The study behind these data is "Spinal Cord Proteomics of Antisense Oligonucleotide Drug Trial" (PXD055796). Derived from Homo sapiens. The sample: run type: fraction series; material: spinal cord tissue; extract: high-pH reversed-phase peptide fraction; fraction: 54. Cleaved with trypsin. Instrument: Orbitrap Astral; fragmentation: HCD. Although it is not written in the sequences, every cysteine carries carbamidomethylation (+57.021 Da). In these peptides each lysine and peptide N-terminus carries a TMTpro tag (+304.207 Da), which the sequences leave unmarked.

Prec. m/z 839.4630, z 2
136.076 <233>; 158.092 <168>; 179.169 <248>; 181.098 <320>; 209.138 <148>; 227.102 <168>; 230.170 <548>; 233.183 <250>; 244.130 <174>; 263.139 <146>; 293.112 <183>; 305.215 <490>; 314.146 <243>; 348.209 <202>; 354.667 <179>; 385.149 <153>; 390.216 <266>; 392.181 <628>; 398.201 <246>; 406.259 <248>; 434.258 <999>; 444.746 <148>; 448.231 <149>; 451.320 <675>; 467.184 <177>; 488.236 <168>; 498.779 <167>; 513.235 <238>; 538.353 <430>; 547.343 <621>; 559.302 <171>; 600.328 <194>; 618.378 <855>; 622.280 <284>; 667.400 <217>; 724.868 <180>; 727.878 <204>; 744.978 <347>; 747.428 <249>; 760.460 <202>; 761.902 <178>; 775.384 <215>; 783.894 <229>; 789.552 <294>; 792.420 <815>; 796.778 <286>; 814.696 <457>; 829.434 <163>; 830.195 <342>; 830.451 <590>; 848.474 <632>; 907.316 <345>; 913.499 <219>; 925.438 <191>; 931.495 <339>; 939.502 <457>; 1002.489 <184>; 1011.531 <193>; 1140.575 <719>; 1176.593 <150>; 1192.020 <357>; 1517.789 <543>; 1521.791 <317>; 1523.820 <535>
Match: ELAETYESK
Estimated confidence: confident
Also possible: none
Modified residues: only the fixed ones
Elemental formula: C62[13C]14H122N12[15N]4O25
Calculated mass: 1676.9118 Da
Error: -0.2 ppm
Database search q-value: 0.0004
Source protein: Dedicator of cytokinesis protein 5 (DOCK5, Q9H7D0)
Labelled peaks: Imm-Y 136.076, cleaved tag 305.215, a1 406.259, b1 434.258, y1 451.320, y2 538.353, b2 547.343, b3 618.378, y3 667.400, b4 747.428, y4 830.451, b5 848.474, y5-18 913.499, y5 931.495, b6 1011.531, b7 1140.575